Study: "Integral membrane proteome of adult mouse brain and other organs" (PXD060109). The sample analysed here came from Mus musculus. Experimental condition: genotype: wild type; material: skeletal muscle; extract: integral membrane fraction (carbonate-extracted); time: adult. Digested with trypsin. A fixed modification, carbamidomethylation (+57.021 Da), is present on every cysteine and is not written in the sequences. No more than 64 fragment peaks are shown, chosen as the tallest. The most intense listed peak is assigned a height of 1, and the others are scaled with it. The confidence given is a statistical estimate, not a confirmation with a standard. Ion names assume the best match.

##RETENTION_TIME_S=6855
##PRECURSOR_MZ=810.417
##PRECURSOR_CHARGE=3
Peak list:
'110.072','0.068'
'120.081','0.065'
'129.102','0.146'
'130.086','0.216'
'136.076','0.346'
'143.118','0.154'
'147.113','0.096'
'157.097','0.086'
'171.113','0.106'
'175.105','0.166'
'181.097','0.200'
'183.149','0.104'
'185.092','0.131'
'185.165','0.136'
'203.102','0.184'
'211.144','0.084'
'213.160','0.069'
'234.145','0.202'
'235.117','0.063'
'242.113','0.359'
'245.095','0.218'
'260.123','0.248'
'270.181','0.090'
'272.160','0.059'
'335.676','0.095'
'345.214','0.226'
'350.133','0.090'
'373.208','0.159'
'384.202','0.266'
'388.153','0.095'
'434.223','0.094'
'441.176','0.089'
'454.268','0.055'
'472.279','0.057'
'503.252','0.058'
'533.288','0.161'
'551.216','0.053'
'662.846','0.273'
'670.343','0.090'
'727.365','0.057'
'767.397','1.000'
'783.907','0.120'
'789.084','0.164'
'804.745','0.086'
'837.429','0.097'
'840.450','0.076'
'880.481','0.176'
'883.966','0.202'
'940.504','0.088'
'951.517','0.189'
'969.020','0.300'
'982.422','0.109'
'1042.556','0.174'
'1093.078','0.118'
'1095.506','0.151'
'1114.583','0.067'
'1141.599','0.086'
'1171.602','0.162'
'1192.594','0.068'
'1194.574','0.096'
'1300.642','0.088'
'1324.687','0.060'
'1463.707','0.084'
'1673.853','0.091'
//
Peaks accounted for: y1 +K = 147.113, y2 +S = 234.145, y4 +AE = 434.223, y5 +V = 533.288, y13 = 1324.687, y13(2+) = 662.846, y14(2+) +E = 727.365, y15(2+) +L = 783.907, y16(2+) +L = 840.450, y17(2+) +S = 883.966, y18(2+) +L = 940.504, y19(2+) +G = 969.020, y20(2+) +F = 1042.556, y21(2+) +T = 1093.078, y22(2+) +P = 1141.599, b2 +M(ox)P = 245.095, y1-18 = 129.102, y1-17 = 130.086, b2-64 = 181.097, precursor-64(3+) = 789.084, precursor-17(3+) = 804.745, internal PSG = 242.113, immonium F = 120.081
Call: M(ox)PTFGLSLLEPRPSGPEAVAESK - 0.99
Elemental formula: C107H173N27O35S; Theoretical neutral mass: 2428.2308 Da; Intensity explained: 38%; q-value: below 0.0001; Organism: Mus musculus; Precursor neutral mass: 2428.229 Da; Residues the ladder does not order: P11-A18, A20-E21